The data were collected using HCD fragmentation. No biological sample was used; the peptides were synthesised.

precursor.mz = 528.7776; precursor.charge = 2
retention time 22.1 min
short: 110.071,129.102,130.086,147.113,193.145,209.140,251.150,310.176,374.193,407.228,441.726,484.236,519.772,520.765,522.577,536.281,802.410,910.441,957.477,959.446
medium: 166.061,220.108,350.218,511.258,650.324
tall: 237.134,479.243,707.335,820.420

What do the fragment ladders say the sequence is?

The precursor has m/z 528.7776 and charge 2+, which gives a neutral mass of 1055.541 Da.

We read the y series from the C-terminus, starting from water plus a proton (19.018):
y1 147.113: +128.095 = K
y2 310.176: +163.063 = Y
y3 407.228: +97.052 = P
y ion 707.335: +300.107 = a mass that would fit H + Y, or N + W
y ion 820.420: +113.085 = L/I
y ion 957.477: +137.057 = H
Delta (MH+ - last y): 99.07 = V

b series, N-terminal residue first, counted from a proton (1.007):
b2 237.134: +236.127 = a mass that would fit H + V
b3 350.218: +113.084 = L/I
b ion 536.281: +186.063 = a mass that would fit W, or A + D, or E + G
b ion 650.324: +114.043 = N
b ion 910.441: +260.117 = a mass that would fit L/I + M(+15.99), or P + Y
The gap from the last b ion to the whole peptide (MH+, less water) is 128.10, which corresponds to K

These steps get as far as VHL{186.063}NPYK, leaving the gaps open. Mass does not tell L from I, so L stands for either.

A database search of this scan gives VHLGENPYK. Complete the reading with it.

186.063: GE, 186.064 by calculation
The whole peptide comes to 1055.540 Da, against 1055.541 measured.

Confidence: very strong, 99%
Peak annotations: 110.071 imm(H); 129.102 y1-H2O; 130.086 y1-NH3; 147.113 y1; 209.140 a2; 237.134 b2; 251.150 int(HL); 310.176 y2; 350.218 b3; 374.193 b7++; 407.228 y3; 479.243 y8++; 519.772 prec-H2O++; 536.281 b5; 650.324 b6; 707.335 y6; 802.410 y7-H2O; 820.420 y7; 910.441 b8; 957.477 y8